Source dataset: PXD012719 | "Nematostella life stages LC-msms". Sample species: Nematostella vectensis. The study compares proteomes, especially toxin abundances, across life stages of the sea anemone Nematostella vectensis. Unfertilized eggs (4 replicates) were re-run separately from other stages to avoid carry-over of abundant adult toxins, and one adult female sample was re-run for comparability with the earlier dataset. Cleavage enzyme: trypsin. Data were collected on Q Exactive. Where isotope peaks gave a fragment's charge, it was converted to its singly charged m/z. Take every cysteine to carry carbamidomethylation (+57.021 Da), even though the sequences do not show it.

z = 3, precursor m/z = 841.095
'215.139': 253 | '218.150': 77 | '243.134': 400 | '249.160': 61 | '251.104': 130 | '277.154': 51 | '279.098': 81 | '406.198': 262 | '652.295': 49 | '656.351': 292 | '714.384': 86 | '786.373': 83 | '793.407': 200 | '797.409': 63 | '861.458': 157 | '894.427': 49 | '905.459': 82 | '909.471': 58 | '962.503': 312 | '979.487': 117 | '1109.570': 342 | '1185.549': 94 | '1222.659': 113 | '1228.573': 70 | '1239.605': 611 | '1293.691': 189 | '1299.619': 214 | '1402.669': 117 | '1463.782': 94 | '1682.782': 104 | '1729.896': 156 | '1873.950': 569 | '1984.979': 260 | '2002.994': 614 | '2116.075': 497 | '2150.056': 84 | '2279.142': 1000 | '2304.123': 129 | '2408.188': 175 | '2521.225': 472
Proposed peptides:
1) LEYLEGSHEGIALFTFNRPEAK (99%)
Mods: none | Residues whose order the peaks leave open: G6-S7, H8-I11, N17-E20, A21-K22
Annotated peaks: 218.150 = y2 | 714.384 = y6 | 861.458 = y7 | 962.503 = y8 | 1109.570 = y9 | 1222.659 = y10 | 1293.691 = y11 | 1729.896 = y15 | 1873.950 = y17 | 2002.994 = y18 | 2116.075 = y19 | 2279.142 = y20 | 2408.188 = y21 | 243.134 = b2 | 406.198 = b3 | 1228.573 = b11 | 1299.619 = b12 | 2304.123 = b20 | 1984.979 = y18-H2O | 215.139 = a2 | 249.160 = YL-CO internal | 277.154 = YL internal